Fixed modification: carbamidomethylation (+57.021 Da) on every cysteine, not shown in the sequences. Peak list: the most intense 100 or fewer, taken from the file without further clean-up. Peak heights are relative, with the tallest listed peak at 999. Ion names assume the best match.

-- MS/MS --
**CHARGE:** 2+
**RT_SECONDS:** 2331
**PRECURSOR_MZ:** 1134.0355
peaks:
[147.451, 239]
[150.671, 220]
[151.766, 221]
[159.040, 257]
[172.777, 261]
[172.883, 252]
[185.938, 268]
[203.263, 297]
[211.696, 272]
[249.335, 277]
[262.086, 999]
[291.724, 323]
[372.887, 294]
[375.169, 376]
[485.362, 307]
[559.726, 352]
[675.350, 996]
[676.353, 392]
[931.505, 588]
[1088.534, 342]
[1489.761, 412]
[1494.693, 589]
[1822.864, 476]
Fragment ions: b2 262.086; b3 375.169; y6 675.350; y6 13C 676.353; y9 931.505
Top candidate: NM(ox)IANLTGMVCDGAKPSCALK (tentative)
Observed mass: 2266.056 Da

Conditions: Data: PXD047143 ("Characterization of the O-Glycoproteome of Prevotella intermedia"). organism=Prevotella intermedia ATCC 25611 = DSM 20706. Recorded for this sample: strain: ATCC 25611. The peptides result from digestion with trypsin. What were the spectra measured on? Orbitrap Fusion Lumos.